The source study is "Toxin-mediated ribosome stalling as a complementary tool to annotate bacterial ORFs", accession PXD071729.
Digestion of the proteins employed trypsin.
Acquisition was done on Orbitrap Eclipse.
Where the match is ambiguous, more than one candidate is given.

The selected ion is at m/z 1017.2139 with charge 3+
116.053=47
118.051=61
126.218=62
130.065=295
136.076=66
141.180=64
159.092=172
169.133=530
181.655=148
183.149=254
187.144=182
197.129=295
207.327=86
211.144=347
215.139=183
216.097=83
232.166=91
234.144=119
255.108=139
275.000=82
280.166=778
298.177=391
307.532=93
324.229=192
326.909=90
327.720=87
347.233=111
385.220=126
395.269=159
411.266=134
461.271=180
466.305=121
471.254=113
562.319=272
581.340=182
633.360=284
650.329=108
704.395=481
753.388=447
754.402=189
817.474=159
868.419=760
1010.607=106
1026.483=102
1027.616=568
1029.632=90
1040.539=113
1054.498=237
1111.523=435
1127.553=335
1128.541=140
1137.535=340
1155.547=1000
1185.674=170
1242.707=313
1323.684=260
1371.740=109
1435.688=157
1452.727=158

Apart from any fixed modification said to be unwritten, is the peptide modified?
The answer is no.

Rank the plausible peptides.
1) DRLPVGDDWTPVTLLEGGTPLIAATNLSK	0.99

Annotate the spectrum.
y2 234.144, y3 347.233, y4 461.271, y5 562.319, y6 633.360, y7 704.395, y8 817.474, y10 1027.616, y12 1185.674, y13 1242.707, y14 1371.740, b3 385.220, b5 581.340, b7 753.388, b8 868.419, b9 1054.498, b10 1155.547, b13 1452.727, y10-NH3 1010.607, b2-NH3 255.108, b10-H2O 1137.535, b13-NH3 1435.688, a10 1127.553, internal PV-CO 169.133, internal LP-CO 183.149, internal TL-CO 187.144, internal PV 197.129, internal LP 211.144, internal TL 215.139, internal TN 216.097, internal TPV-H2O 280.166, internal TPV 298.177, internal PLI 324.229, internal PLIA 395.269, internal PLIAA 466.305, Imm-W 159.092

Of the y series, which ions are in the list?
y2, y3, y4, y5, y6, y7, y8, y10, y12, y13 and y14.